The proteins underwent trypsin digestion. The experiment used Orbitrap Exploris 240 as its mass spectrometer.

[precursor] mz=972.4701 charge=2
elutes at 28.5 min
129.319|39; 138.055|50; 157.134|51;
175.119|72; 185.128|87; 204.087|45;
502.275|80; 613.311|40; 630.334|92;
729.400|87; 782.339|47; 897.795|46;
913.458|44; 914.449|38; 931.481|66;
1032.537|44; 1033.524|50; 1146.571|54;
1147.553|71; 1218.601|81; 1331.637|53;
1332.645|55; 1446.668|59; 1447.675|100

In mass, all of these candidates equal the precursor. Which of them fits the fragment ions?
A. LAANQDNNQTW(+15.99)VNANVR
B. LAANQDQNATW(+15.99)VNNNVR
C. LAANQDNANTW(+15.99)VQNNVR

Selected: C, LAANQDNANTW(+15.99)VQNNVR. Series b and y, matched ions: 4 for A, 5 for B and 10 for C.

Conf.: probable
Marked peaks: 1447.675 -> y12 iso1 | 630.334 -> y5 | 185.128 -> b2 | 729.400 -> y6 | 502.275 -> y4 | 175.119 -> y1 | 931.481 -> y7 | 1446.668 -> y12 | 1332.645 -> y11 iso1 | 1146.571 -> y9 | 1331.637 -> y11 | 157.134 -> a2 | 1032.537 -> y8 | 613.311 -> y5-NH3 | 914.449 -> y7-NH3